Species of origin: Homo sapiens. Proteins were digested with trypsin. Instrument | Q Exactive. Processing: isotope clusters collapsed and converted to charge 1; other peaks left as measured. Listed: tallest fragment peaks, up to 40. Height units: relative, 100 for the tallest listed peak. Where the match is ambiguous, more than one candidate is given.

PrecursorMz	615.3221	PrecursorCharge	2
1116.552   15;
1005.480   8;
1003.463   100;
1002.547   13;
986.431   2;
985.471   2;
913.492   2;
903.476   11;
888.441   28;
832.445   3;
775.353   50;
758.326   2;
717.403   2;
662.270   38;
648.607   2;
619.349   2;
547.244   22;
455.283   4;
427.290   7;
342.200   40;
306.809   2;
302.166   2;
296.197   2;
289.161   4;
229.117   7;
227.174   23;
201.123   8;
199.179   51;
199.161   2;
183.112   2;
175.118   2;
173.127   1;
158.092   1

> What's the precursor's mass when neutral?
Using (m/z − 1.00728) × 2, the mass is 1228.630 Da.

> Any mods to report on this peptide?
No modification to report.

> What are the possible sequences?
ILDILDEENR [high]

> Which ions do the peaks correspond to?
175.118 (y1) | 289.161 (y2) | 547.244 (y4) | 662.270 (y5) | 775.353 (y6) | 888.441 (y7) | 1003.463 (y8) | 1116.552 (y9) | 227.174 (b2) | 342.200 (b3) | 455.283 (b4) | 158.092 (y1-NH3) | 758.326 (y6-NH3) | 986.431 (y8-NH3) | 199.179 (a2) | 427.290 (a4) | 201.123 (internal LD-CO) | 229.117 (internal LD)

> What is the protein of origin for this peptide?
Unconventional myosin-VI (MYO6, Q9UM54), residues 525 to 534.